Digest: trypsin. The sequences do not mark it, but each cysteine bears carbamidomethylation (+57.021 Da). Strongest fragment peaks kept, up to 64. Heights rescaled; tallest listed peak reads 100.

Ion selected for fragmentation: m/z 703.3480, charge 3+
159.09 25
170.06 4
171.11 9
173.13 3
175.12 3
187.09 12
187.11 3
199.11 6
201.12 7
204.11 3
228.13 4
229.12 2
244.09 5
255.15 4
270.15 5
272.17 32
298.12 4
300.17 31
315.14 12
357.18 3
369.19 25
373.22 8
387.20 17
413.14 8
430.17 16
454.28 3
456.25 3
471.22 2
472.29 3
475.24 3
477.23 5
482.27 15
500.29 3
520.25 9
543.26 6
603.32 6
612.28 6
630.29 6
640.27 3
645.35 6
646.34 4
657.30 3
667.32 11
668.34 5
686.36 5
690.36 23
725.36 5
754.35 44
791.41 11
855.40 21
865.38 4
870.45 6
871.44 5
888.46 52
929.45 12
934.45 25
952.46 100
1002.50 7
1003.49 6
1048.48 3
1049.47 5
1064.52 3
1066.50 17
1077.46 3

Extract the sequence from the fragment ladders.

Precursor m/z 703.3480 at 3+ works out to 2107.022 Da neutral mass.

From a start of water plus a proton (19.018), the y ions read from the C-terminal end:
y1 175.12: +156.10 = R
y2 272.17: +97.05 = P
y3 373.22: +101.05 = T
y4 520.25: +147.03 = M(+15.99)
y5 667.32: +147.07 = F
y6 754.35: +87.03 = S
y7 855.40: +101.05 = T
y8 952.46: +97.06 = P
y9 1066.50: +114.04 = N
Subtract the last y ion from the whole peptide (MH+): 1041.53 = an unread stretch

b series | from N-terminus | start H+ (1.007):
b2 300.17: +299.16 = a gap that could be L/I + W
b3 387.20: +87.03 = S
b4 500.29: +113.09 = L/I
b5 686.36: +186.07 = W
b7 929.45: +243.09 = a gap that could be D + Q, or E + N, or G + W

From b 929.45, y 1066.50 and the neutral mass: 113.09 = L/I

Partial sequence: [gap 299.16]SLW[gap 243.09]LNPTSFM[Oxidation]TPR. L stands for leucine or isoleucine, which have the same mass.

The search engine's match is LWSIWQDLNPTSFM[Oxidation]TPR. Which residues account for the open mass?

- LW: calculated 299.163, observed 299.16
- QD: calculated 243.086, observed 243.09
Total: 2107.020 Da calculated, 2107.022 Da from the precursor.

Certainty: 99%
Assigned peaks:
- internal-PT-CO, 171.11
- internal-SI-CO, 173.13
- y_1, 175.12
- internal-PT, 199.11
- internal-SI, 201.12
- internal-LN, 228.13
- internal-DL, 229.12
- internal-QD, 244.09
- y_2-NH3, 255.15
- y_2, 272.17
- b_2, 300.17
- internal-WQ, 315.14
- internal-QDL, 357.18
- b_3-H2O, 369.19
- y_3, 373.22
- b_3, 387.20
- internal-WQD, 430.17
- y_4-CH4SO, 456.25
- internal-QDLN, 471.22
- a_4, 472.29
- b_4-H2O, 482.27
- b_4, 500.29
- y_4, 520.25
- internal-IWQD, 543.26
- y_5-CH4SO, 603.32
- y_5, 667.32
- b_5, 686.36
- y_6-CH4SO, 690.36
- y_6, 754.35
- y_7-CH4SO, 791.41
- y_7, 855.40
- y_8-CH4SO, 888.46
- b_7, 929.45
- y_8-H2O, 934.45
- y_8, 952.46
- y_9-CH4SO, 1002.50
- y_9-H2O, 1048.48
- y_9-NH3, 1049.47
- y_9, 1066.50